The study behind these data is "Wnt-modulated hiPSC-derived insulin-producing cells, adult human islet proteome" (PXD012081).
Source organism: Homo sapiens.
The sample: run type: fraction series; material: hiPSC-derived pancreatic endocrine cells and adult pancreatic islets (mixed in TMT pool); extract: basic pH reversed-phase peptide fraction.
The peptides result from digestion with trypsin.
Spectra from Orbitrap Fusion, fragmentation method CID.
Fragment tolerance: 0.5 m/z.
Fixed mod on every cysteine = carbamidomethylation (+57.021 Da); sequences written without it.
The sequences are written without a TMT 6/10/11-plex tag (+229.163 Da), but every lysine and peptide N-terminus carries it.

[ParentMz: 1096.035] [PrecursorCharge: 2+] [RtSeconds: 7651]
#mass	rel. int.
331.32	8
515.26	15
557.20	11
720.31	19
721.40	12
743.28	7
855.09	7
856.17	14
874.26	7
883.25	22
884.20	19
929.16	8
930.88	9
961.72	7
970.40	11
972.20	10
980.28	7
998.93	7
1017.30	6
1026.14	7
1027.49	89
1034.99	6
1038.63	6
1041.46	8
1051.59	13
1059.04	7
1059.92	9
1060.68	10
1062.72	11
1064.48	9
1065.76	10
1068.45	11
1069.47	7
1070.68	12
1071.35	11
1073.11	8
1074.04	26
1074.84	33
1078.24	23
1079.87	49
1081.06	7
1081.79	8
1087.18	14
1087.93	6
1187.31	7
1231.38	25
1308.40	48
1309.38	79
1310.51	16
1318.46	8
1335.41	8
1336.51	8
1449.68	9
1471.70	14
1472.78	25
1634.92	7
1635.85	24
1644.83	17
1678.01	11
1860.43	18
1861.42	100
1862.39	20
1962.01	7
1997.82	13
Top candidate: TPEYYPNAGLIMNYCR
Match confidence: very strong, 99%
Formula: C95[13C]4H148N23[15N]O28S2 | Calculated monoisotopic mass: 2190.0441 Da | Backbone bonds with an ion: 8 of 15 | Protein's organism: Homo sapiens | Observed mass: 2190.055 Da | Residues the ladder does not order: P2-E3, N7-A8, G9-L10, M12-R16
Assigned peaks:
- 743.28: y5
- 856.17: y6
- 1026.14: y8
- 1308.40: y11
- 1471.70: y12
- 1860.43: y15
- 930.88: y15(2+)
- 557.20: b3
- 720.31: b4
- 883.25: b5
- 980.28: b6
- 1335.41: b10
- 1318.46: b10-NH3
- 855.09: a5
- 1087.18: precursor-H2O(2+)